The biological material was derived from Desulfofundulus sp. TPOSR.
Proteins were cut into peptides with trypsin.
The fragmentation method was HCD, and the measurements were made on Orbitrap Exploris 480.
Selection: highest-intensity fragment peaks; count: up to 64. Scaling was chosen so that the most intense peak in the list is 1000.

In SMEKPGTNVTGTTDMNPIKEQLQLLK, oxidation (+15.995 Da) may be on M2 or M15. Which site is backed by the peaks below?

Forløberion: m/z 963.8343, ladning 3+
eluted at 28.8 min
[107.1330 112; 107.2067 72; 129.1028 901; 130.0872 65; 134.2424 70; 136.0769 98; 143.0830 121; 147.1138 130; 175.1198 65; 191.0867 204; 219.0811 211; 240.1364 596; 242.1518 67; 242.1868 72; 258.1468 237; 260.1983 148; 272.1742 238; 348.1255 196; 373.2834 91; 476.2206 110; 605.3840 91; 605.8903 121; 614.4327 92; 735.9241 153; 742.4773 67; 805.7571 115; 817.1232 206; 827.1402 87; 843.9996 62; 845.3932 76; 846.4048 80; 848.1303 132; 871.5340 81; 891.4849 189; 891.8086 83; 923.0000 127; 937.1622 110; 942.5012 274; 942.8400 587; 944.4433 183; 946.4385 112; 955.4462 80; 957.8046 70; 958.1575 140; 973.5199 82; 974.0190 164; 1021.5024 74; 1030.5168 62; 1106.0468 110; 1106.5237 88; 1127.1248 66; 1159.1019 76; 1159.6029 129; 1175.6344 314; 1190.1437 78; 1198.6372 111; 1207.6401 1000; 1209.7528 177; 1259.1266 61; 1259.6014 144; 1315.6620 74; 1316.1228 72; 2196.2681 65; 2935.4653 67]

A modification at M15 accounts for b2 at 219.0811, b3 at 348.1255 and y22^2+ at 1207.6401, whereas one at M2 does not. The modification sits at M15, so the peptide is SMEKPGTNVTGTTDM[Oxidation]NPIKEQLQLLK.

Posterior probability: 99%
Labelled peaks: 129.10 -> y1-18; 130.09 -> y1-17; 147.11 -> y1; 191.09 -> a2; 219.08 -> b2; 240.14 -> internal VTG-18; 242.19 -> y2-18; 258.15 -> internal VTG; 260.20 -> y2; 348.13 -> b3; 373.28 -> y3; 476.22 -> b4; 605.38 -> y10^2+; 605.89 -> y10^2+ isotope; 614.43 -> y5; 735.92 -> y12^2+; 742.48 -> y6; 845.39 -> b8; 848.13 -> y23^3+; 871.53 -> y7; 923.00 -> y16^2+; 942.50 -> parent-64^3+; 942.84 -> parent-64^3+ isotope; 944.44 -> b9; 958.16 -> parent-17^3+; 973.52 -> y17^2+; 974.02 -> y17^2+ isotope; 1159.10 -> y21^2+; 1159.60 -> y21^2+ isotope; 1175.63 -> y22-64^2+; 1198.64 -> y22-18^2+; 1207.64 -> y22^2+; 1209.75 -> y10; 1259.13 -> b23^2+; 1315.66 -> b24^2+